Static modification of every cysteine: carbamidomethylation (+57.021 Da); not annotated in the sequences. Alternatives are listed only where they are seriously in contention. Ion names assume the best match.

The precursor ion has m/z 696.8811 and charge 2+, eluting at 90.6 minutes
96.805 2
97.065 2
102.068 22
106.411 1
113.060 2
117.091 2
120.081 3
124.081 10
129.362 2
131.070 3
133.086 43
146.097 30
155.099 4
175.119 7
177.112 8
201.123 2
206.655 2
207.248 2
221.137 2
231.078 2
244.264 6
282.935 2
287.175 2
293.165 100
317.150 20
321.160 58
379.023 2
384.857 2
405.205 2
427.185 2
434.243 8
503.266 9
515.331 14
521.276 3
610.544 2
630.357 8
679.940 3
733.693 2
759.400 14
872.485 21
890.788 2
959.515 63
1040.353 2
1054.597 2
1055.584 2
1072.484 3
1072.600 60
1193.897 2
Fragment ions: 120.081: imm(F), 146.097: a1+, 175.119: y1+, 201.123: internal LS, 293.165: a2+, 321.160: b2+, 434.243: b3+, 503.266: b4-H2O+, 515.331: y4+, 521.276: b4+, 630.357: y5+, 759.400: y6+, 872.485: y7+, 959.515: y8+, 1054.597: y9-H2O+, 1072.600: y9+
Putative peptide: [+26.0157]-FFLSLEDNLLR
Conf.: tentative
Neutral mass: 1391.748 Da

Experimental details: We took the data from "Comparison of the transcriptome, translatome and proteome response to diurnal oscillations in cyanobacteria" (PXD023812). In terms of species, the sample is from Synechocystis sp. PCC 6803 substr. GT-I. The sample: strain: PCC 6803 substrain GT-I; material: cells; medium: BG-11; setting: turbidostat photobioreactor, artificial day-night light regime, 7% CO2. Proteins were digested with trypsin. Spectra were acquired by HCD fragmentation; the instrument was Q Exactive HF.